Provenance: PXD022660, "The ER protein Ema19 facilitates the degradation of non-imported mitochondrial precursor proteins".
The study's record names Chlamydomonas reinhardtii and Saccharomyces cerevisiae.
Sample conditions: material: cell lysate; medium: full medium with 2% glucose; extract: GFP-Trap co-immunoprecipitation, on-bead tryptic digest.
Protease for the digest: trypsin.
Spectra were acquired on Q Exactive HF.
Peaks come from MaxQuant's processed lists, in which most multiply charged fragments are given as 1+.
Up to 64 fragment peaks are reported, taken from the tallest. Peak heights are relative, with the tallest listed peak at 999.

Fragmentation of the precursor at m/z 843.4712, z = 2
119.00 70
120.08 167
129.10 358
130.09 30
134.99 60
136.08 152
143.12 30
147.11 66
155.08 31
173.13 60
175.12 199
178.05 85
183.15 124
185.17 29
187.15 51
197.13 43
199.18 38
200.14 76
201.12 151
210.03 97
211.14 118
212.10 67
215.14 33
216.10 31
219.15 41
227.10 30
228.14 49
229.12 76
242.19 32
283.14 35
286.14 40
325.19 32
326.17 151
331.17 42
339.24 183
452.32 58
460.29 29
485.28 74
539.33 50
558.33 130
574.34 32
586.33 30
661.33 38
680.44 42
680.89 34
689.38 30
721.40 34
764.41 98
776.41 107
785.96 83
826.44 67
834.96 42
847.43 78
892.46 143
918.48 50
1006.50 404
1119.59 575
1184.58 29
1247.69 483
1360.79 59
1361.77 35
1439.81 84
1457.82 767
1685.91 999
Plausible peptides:
- DLPLKLNQW[+3.9949]NSVVR [high, 90%]
Modified residues: oxidation to kynurenine on W9; Elemental formula: C75H124N22O22; Theoretical neutral mass: 1684.9261 Da; Explained intensity: 53%; Cleavages seen: 11 of 13; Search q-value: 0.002; Protein match: Putative proline--tRNA ligase YHR020W (YHR020W, P38708); Location: 310-323; Protein's organism: Saccharomyces cerevisiae; Observed mass: 1684.928 Da; Residues whose order the peaks leave open: S11-V13
Peak annotations:
y1 175.12
int(LP-CO) 183.15
int(LN-CO) 200.14
a2 201.12
int(LP) 211.14
int(LN) 228.14
b2 229.12
int(LK) 242.19
b3 326.17
int(PLK) 339.24
int(LPLK) 452.32
y4 460.29
y5 574.34
b6 680.44
y11++ 680.89
y6 764.41
y13++ 785.96
precursor-NH3++ 834.96
y7 892.46
y8 1006.50
y9 1119.59
y10 1247.69
y12-H2O 1439.81
y12 1457.82